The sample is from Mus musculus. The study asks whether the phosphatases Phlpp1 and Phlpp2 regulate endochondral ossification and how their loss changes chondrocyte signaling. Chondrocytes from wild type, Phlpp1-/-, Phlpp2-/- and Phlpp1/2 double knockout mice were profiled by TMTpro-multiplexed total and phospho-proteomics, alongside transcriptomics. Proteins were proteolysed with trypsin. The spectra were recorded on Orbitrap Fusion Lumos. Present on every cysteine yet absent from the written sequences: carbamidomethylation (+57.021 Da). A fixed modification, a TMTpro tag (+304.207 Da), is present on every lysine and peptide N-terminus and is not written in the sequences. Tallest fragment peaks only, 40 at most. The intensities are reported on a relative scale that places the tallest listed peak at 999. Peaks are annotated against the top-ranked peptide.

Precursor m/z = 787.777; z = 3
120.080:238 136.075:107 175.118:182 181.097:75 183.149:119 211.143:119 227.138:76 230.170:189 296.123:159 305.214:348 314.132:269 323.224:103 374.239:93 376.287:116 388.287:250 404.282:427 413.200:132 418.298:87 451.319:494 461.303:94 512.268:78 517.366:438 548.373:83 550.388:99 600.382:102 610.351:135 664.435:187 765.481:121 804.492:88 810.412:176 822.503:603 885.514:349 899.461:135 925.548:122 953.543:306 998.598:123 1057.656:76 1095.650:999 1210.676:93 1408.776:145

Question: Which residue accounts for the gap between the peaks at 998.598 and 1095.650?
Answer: Observed difference: 97.052. Matching residue: proline (P). Residue mass: 97.053.

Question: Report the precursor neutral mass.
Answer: 2360.309 Da, where the mass equals 3 times (m/z − 1.00728).

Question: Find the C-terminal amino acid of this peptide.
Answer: Arginine (R)

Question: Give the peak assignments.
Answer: 1095.650 y10; 822.503 b5; 517.366 b2; 404.282 b1; 885.514 y8; 305.214 whole tag; 953.543 b6; 314.132 int(PTD); 120.080 imm(F); 664.435 b3; 175.118 y1; 296.123 int(PTD-H2O); 1408.776 y13; 998.598 y9; 925.548 a6; 765.481 b4; 183.149 int(PL-CO); 211.143 int(PL); 376.287 a1; 600.382 y5; 1210.676 y11; 804.492 b5-H2O

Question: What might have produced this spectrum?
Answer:
1. VIFTGMPTDPLVGEQVVVR, 99%

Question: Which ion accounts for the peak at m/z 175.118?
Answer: The peak at m/z 175.118 comes from y1, that is, the last residue (R), charge 1+.

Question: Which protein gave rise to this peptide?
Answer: Myotubularin-related protein 5 (Sbf1, Q6ZPE2), residues 936 to 954.